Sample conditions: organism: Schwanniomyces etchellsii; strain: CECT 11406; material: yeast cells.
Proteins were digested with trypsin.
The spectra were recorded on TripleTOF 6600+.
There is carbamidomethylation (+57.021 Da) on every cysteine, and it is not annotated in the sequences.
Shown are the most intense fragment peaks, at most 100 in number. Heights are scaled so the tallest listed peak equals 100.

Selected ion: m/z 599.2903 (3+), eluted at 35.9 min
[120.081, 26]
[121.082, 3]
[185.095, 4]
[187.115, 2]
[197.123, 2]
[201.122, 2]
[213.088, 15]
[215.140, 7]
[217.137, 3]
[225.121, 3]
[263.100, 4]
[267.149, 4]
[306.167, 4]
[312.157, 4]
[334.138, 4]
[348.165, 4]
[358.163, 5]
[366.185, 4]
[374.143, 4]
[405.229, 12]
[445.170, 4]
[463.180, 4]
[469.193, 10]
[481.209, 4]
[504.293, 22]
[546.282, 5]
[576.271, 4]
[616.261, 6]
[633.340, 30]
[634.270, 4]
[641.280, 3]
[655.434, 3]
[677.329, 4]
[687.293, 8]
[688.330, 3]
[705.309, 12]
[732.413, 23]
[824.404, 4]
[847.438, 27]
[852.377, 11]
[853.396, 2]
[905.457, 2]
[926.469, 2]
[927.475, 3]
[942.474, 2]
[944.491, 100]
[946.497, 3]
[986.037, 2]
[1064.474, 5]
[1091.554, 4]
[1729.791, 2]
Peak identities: 944.49: y8; 633.34: y5; 847.44: y7; 120.08: Imm-F; 732.41: y6; 504.29: y4; 213.09: PD internal; 705.31: b6; 405.23: y3; 852.38: b7; 469.19: b4-H2O; 687.29: b6-H2O; 215.14: a2; 616.26: b5-H2O; 358.16: LED internal; 546.28: y9(2+); 1064.47: b9; 312.16: PDV internal; 334.14: DFA internal; 634.27: b5; 366.19: FAF internal; 463.18: EDFA internal; 481.21: DFAF internal; 1091.55: y9; 225.12: b2-H2O; 927.48: y8-NH3; 926.47: y8-H2O
Best match: ELEDFAFPDVEVVMR
Confidence: 99%
Molecular formula: C81H122N18O26S; Monoisotopic mass: 1794.8498 Da; Precursor mass error: -0.4 ppm; Explained intensity: 84%; Backbone bonds with an ion: 8 of 14; Order not shown by the fragments: E1-F5, V13-R15